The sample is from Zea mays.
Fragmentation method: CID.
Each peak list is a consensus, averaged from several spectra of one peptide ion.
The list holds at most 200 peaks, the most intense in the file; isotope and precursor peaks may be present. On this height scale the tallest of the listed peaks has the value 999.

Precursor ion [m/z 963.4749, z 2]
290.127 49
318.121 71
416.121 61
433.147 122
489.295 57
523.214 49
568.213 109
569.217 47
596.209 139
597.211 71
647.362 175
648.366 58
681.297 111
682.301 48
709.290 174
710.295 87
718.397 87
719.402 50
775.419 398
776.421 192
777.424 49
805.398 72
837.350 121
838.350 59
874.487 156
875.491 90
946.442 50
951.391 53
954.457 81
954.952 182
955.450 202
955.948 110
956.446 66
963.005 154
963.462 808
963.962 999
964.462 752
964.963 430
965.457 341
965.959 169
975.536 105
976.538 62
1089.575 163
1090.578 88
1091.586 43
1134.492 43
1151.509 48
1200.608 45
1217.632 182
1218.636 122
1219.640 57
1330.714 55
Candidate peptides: {"WMDYIQNTVGAGTTLQK": 0.99}
Formula: C85H132N22O27S
Monoisotopic mass: 1924.9353 Da
Share of listed intensity explained: 89%
Bonds covered: 11 of 16
Annotation:
a_2 290.13
b_2 318.12
b_3 433.15
y_4 489.30
int. MDYI 523.21
a_4 568.21
a_4 isotope 569.22
b_4 596.21
b_4 isotope 597.21
y_6 647.36
y_6 isotope 648.37
a_5 681.30
a_5 isotope 682.30
b_5 709.29
b_5 isotope 710.30
y_7 718.40
y_7 isotope 719.40
y_8 775.42
y_8 isotope 776.42
y_8 2nd isotope 777.42
b_6 837.35
b_6 isotope 838.35
y_9 874.49
y_9 isotope 875.49
b_7 951.39
precursor-H2O++ 954.46
precursor-NH3++ 954.95
precursor-NH3++ isotope 955.45
precursor-NH3++ 2nd isotope 955.95
precursor-NH3++ 3rd isotope 956.45
precursor++ 963.46
precursor++ isotope 963.96
precursor++ 2nd isotope 964.46
precursor++ 3rd isotope 964.96
y_10 975.54
y_10 isotope 976.54
y_11 1089.58
y_11 isotope 1090.58
y_11 2nd isotope 1091.59
b_9 1151.51
y_12-NH3 1200.61
y_12 1217.63
y_12 isotope 1218.64
y_12 2nd isotope 1219.64
y_13 1330.71